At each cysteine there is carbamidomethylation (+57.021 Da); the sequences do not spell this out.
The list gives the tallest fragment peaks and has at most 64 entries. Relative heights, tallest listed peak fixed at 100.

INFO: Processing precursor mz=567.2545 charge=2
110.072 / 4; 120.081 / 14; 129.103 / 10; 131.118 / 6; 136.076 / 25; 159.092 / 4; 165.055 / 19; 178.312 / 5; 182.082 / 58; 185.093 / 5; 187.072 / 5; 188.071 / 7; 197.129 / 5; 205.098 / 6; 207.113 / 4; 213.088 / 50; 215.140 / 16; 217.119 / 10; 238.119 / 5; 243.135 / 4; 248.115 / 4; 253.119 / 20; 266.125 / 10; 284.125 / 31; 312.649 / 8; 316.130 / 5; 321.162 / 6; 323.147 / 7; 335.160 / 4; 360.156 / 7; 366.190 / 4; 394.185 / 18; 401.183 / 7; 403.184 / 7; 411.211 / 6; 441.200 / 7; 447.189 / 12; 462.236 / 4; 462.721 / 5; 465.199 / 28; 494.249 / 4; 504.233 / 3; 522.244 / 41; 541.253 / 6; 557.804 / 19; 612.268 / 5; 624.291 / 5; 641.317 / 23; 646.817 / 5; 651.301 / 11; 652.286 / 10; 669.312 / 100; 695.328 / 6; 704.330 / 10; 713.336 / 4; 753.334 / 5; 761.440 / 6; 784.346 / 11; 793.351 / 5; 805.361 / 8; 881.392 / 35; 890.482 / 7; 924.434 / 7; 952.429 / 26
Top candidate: GAHGAQFPDAY
Confidence: 99%
Theoretical neutral mass: 1132.4938 Da
Intensity explained: 71%
Measured neutral mass: 1132.494 Da
Stretches of unproven order: G1-H3, P8-D9
Ion assignments: 669.312 -> b7+ | 182.082 -> y1+ | 213.088 -> internal PD | 522.244 -> b6+ | 881.392 -> b9+ | 284.125 -> internal PDA | 465.199 -> y4+ | 952.429 -> b10+ | 136.076 -> imm(Y) | 641.317 -> a7+ | 253.119 -> y2+ | 394.185 -> b5+ | 120.081 -> imm(F) | 447.189 -> y4-H2O+ | 651.301 -> b7-H2O+ | 266.125 -> b3+ | 652.286 -> b7-NH3+ | 323.147 -> b4+ | 441.200 -> b9++ | 360.156 -> internal FPD | 924.434 -> a10+ | 187.072 -> internal DA | 185.093 -> internal PD-CO | 793.351 -> y7-H2O+ | 612.268 -> y5+ | 366.190 -> a5+ | 110.072 -> imm(H) | 335.160 -> b7++ | 494.249 -> a6+ | 248.115 -> b3-H2O+ | 504.233 -> b6-H2O+

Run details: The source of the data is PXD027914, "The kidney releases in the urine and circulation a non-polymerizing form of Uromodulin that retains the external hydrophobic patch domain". The sample derives from Homo sapiens. Proteins were proteolysed with chymotrypsin. Fragmentation = HCD.